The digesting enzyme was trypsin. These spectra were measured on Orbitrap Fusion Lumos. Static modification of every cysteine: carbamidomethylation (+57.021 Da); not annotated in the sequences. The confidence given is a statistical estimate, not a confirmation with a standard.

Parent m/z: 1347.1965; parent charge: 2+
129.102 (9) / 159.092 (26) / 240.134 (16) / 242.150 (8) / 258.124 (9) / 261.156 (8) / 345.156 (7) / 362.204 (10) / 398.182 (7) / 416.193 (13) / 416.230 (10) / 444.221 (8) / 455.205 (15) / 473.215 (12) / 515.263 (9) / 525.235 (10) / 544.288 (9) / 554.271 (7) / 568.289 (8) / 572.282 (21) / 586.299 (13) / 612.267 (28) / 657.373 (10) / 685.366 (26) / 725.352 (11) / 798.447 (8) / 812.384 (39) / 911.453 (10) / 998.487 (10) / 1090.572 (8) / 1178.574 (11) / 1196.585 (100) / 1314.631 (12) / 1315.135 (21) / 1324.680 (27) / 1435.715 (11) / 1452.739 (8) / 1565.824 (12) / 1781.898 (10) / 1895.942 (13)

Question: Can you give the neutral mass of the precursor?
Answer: 2692.378 Da, obtained as 2 × (m/z − 1.00728).

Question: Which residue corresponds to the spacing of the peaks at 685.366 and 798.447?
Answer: The interval measures 113.081 and matches leucine or isoleucine (L/I), residue mass 113.084.

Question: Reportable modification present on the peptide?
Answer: Yes, record dioxidation on M22.

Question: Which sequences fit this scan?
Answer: VSAWAGIINSELQKPTSVSLSM[Dioxidation]TNK 0.90

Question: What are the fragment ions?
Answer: {"y1-H2O": 129.102, "W immonium": 159.092, "b3-H2O": 240.134, "internal LQ": 242.150, "internal AW": 258.124, "y2": 261.156, "internal SAW": 345.156, "y3": 362.204, "internal SAWA": 416.193, "a4": 416.230, "b4": 444.221, "b5": 515.263, "y4": 525.235, "a6": 544.288, "b6-H2O": 554.271, "b6": 572.282, "y5": 612.267, "a7": 657.373, "b7": 685.366, "y6": 725.352, "b8": 798.447, "y7": 812.384, "y8": 911.453, "y9": 998.487, "y11-H2O": 1178.574, "y11": 1196.585, "y12": 1324.680, "y13-NH3": 1435.715, "y13": 1452.739, "y14": 1565.824, "y16": 1781.898, "y17": 1895.942}